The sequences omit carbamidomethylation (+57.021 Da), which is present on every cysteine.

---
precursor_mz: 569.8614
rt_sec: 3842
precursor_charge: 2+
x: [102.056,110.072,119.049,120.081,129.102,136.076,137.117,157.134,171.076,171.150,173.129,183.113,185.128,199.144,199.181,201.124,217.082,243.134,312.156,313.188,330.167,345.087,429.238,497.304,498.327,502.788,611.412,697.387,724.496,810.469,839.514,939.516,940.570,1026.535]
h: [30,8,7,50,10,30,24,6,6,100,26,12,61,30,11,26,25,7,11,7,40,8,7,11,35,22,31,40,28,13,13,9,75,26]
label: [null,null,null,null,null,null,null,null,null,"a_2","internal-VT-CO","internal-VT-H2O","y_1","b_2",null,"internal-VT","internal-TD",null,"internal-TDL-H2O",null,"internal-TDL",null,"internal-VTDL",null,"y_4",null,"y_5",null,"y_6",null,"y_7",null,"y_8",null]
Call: VVTDLISLIR[Label:13C(6)15N(4)] - near certain
Mass error: +7.5 ppm | Backbone bonds with an ion: 6 of 9 | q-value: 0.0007 | Order taken from the database: S7-I9

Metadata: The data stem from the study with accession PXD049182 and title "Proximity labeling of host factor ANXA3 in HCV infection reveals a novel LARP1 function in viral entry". Sample conditions: organism: Homo sapiens; hepatitis C virus; strain: Huh7.5; material: cell lysate streptavidin pull-down; extract: biotinylated proteins, streptavidin enrichment, in-gel trypsin digest. Digest: trypsin. Instrument: Q Exactive (fragmentation by HCD).